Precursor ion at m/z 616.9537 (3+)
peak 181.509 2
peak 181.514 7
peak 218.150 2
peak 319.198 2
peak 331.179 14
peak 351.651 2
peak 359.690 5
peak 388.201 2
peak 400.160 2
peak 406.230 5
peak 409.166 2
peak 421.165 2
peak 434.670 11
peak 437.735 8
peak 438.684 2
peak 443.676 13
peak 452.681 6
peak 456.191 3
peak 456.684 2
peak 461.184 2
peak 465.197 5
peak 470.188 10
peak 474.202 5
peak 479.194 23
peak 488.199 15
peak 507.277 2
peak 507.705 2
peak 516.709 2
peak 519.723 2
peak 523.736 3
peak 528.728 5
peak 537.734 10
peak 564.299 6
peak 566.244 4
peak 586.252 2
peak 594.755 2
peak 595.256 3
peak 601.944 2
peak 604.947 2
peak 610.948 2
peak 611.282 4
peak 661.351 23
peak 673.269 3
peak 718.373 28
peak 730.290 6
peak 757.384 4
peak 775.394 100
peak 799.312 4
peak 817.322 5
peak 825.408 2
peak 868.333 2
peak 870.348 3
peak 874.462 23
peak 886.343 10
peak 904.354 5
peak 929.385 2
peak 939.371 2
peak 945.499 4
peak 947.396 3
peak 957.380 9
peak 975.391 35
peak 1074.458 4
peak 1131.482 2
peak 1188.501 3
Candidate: GGSHGGYGGSSAVGGPGTSTAK (0.99)
Modified residues: none | Elemental formula: C75H117N25O30 | Theoretical neutral mass: 1847.8398 Da | Bond coverage: 13 of 21 | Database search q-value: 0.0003 | Protein: Uncharacterized protein (CHLRE_11g475600v5, A0A2K3D8B9) | Taxon: Chlamydomonas reinhardtii | Precursor neutral mass: 1847.839 Da | Stretches of unproven order: G1-G8, A21-K22
Interpreted peaks: 218.150 is y2+, 319.198 is y3+, 331.179 is y7++, 359.690 is y8++, 388.201 is y9++, 400.160 is b10-H2O++, 406.230 is y4+, 409.166 is b10++, 437.735 is y10++, 443.676 is b11-H2O++, 452.681 is b11++, 479.194 is b12-H2O++, 488.199 is b12++, 507.277 is y5+, 528.728 is b13-H2O++, 537.734 is b13++, 564.299 is y6+, 566.244 is b14++, 594.755 is b15++, 595.256 is b15++ 13C, 610.948 is prec-H2O+++, 611.282 is prec-NH3+++, 661.351 is y7+, 673.269 is b8+, 718.373 is y8+, 730.290 is b9+, 757.384 is y9-H2O+, 775.394 is y9+, 799.312 is b10-H2O+, 817.322 is b10+, 874.462 is y10+, 886.343 is b11-H2O+, 904.354 is b11+, 945.499 is y11+, 947.396 is a12+, 957.380 is b12-H2O+, 975.391 is b12+, 1074.458 is b13+, 1131.482 is b14+, 1188.501 is b15+

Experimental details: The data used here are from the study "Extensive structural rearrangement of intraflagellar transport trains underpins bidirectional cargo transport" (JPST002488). Species: Chlamydomonas reinhardtii. The sample: strain: CC-4422 (dhc1b-3, mt+); genotype: dhc1b-3 temperature-sensitive dynein-2 heavy chain mutant; material: cilia; treatment: 34 °C for 10 hours, in situ DSSO cross-linking; medium: Tris-acetate-phosphate (TAP); extract: DSSO cross-linked peptides, size exclusion chromatography fraction; fraction: SEC B12. Cleaved with trypsin. For these measurements the instrument was Orbitrap Eclipse.